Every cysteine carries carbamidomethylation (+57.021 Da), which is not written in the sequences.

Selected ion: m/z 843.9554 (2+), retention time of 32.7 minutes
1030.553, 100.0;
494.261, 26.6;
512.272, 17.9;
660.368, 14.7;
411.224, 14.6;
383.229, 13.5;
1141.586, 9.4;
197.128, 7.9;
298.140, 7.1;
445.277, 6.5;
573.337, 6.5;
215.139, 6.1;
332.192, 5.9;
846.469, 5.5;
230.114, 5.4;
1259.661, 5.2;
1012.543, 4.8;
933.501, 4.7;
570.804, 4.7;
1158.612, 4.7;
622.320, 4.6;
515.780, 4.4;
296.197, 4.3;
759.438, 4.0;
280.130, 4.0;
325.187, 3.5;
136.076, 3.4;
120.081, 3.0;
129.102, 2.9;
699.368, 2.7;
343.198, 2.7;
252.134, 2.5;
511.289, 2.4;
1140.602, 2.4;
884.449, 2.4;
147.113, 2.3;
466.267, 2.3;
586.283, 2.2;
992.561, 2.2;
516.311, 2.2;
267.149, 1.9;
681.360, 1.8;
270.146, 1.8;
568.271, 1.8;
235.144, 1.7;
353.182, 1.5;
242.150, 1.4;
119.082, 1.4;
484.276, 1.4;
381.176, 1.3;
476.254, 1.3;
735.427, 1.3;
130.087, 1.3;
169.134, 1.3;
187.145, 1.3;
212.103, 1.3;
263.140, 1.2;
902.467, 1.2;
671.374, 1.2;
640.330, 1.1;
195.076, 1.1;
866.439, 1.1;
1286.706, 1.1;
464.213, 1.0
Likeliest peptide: QSVLTQPSSVSGALGQK, probability 0.99
Mods: none
Molecular formula: C71H123N21O26
Theoretical neutral mass: 1685.8948 Da
Residues whose order the peaks leave open: Q1-L4, G15-Q16
Identified fragments: 147.113 y1; 332.192 y3; 445.277 y4; 516.311 y5; 573.337 y6; 660.368 y7; 759.438 y8; 846.469 y9; 933.501 y10; 1030.553 y11; 515.780 y11++; 1158.612 y12; 1259.661 y13; 129.102 y1-H2O; 130.087 y1-NH3; 1012.543 y11-H2O; 1140.602 y12-H2O; 1141.586 y12-NH3; 570.804 y12-H2O++; 298.140 b3-NH3; 411.224 b4-NH3; 511.289 b5-H2O; 512.272 b5-NH3; 640.330 b6-NH3; 187.145 internal-LT-CO; 197.128 internal-LT-H2O; 212.103 internal-TQ-H2O; 215.139 internal-LT; 230.114 internal-TQ; 242.150 internal-GAL; 325.187 internal-LTQ-H2O; 343.198 internal-LTQ

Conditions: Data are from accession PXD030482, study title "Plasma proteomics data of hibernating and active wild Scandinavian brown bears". Sample species: Ursus arctos arctos. Recorded for this sample: material: blood plasma (EDTA); extract: 50K MWCO filter permeate. The protein sample was treated with trypsin for digestion. How were the spectra acquired? On Q Exactive HF, using HCD.